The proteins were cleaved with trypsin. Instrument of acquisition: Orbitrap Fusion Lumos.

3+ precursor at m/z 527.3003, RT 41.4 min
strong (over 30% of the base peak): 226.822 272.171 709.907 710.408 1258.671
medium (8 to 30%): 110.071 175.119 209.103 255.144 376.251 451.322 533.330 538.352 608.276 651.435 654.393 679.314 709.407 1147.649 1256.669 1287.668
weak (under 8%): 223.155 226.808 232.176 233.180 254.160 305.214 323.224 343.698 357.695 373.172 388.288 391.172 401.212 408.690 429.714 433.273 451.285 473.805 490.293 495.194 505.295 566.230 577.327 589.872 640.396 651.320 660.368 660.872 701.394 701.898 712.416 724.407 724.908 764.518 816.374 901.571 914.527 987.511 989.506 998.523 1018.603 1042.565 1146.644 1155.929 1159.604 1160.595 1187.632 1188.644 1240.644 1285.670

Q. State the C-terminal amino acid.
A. Lysine, i.e. K.

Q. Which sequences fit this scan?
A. AHGGENIHIISK[TMTpro]
Probability correct: 0.99
Competing matches: -

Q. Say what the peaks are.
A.
| m/z | ion |
|---|---|
| 110.071 | imm H |
| 209.103 | b2 |
| 305.214 | tag ion |
| 408.690 | b8++ |
| 451.322 | y1 |
| 538.352 | y2 |
| 566.230 | b6 |
| 651.320 | a7 |
| 651.435 | y3 |
| 679.314 | b7 |
| 764.518 | y4 |
| 816.374 | b8 |
| 901.571 | y5 |

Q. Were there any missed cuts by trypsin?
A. No, none.

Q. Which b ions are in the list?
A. b2, b6, b7 and b8.